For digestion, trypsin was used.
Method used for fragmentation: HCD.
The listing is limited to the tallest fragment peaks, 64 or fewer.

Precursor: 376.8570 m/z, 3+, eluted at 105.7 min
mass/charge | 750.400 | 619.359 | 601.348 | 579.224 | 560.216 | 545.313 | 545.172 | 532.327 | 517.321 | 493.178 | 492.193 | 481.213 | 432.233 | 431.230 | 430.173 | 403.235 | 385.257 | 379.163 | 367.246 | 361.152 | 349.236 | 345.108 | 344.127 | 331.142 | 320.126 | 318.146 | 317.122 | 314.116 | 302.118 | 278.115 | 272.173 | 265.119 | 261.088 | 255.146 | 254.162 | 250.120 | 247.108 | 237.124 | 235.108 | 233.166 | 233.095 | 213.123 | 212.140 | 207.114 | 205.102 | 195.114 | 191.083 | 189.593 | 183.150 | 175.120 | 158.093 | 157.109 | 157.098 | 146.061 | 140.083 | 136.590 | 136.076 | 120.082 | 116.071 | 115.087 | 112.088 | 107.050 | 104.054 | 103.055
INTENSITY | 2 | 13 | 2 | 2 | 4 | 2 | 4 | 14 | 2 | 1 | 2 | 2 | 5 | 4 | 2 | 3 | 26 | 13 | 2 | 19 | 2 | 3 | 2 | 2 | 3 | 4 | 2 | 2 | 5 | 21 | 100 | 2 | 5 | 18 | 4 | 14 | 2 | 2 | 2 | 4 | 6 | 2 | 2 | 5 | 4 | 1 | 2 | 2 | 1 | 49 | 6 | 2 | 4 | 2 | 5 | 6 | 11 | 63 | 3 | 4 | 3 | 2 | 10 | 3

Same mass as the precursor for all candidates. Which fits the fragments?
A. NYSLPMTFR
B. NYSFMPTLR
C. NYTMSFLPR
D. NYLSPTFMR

C
Matches among the b and y ions: 2 for A, 2 for B, 9 for C and 2 for D.

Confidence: 99%
Annotation: 104.05 (Imm-M); 112.09 (Imm-R-NH3); 120.08 (Imm-F); 136.08 (Imm-Y); 136.59 (y2++); 157.11 (y1-H2O+); 158.09 (y1-NH3+); 175.12 (y1+); 205.10 (internal-TM-CO); 207.11 (internal-SF-CO); 233.10 (internal-TM); 235.11 (internal-SF); 237.12 (internal-YT-CO); 247.11 (internal-YT-H2O); 250.12 (a2+); 254.16 (y2-H2O+); 255.15 (y2-NH3+); 261.09 (b2-NH3+); 265.12 (internal-YT); 272.17 (y2+); 278.12 (b2+); 302.12 (internal-TMS-H2O); 320.13 (internal-TMS); 361.15 (b3-H2O+); 367.25 (y3-H2O+); 379.16 (b3+); 385.26 (y3+); 492.19 (b4-H2O+); 493.18 (b4-NH3+); 532.33 (y4+); 579.22 (b5-H2O+); 601.35 (y5-H2O+); 619.36 (y5+); 750.40 (y6+)